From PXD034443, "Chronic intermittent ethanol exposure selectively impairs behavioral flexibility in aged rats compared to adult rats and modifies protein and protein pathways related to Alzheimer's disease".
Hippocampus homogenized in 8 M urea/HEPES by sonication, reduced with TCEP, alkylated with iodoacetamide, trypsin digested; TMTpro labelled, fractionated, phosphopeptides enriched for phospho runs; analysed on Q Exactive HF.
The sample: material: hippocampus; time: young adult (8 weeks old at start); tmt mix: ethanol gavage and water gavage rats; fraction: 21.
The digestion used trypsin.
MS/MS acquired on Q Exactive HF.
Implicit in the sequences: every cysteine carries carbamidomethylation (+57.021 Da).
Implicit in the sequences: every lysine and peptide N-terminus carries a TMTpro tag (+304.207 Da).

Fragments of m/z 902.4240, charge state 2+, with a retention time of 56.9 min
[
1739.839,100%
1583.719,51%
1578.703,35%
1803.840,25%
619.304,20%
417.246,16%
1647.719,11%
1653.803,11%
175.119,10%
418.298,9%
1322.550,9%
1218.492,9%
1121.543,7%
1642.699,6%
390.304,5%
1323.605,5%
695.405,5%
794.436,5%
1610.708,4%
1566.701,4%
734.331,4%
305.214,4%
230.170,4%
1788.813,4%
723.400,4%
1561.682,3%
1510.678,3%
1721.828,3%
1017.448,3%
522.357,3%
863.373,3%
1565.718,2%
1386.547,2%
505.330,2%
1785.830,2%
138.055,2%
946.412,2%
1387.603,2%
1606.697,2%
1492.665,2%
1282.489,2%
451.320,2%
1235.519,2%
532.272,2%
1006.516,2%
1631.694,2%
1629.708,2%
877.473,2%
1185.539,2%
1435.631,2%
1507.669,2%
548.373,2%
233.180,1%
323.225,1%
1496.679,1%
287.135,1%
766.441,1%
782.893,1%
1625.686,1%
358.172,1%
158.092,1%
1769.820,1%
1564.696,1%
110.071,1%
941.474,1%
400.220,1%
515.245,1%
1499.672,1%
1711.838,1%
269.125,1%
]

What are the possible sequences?
ISW[Dioxidation]AM[Oxidation]EDSDLER (90%)

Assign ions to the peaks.
y1-NH3 = 158.09; y1 = 175.12; y2-NH3 = 287.14; intact tag = 305.21; a1 = 390.30; y3-NH3 = 400.22; y3 = 417.25; b1 = 418.30; b2 = 505.33; y4-NH3 = 515.25; y4 = 532.27; y5 = 619.30; a3 = 695.41; b3 = 723.40; y6 = 734.33; a4 = 766.44; b4 = 794.44; y7 = 863.37; b5-CH4SO = 877.47; b5 = 941.47; y8-CH4SO = 946.41; b6-CH4SO = 1006.52; y9-CH4SO = 1017.45; b7-CH4SO = 1121.54; b7 = 1185.54; y10-CH4SO = 1235.52; y10-NH3 = 1282.49; y11-CH4SO = 1322.55; b9-CH4SO = 1323.61; y11 = 1386.55; b9 = 1387.60; p = 1803.84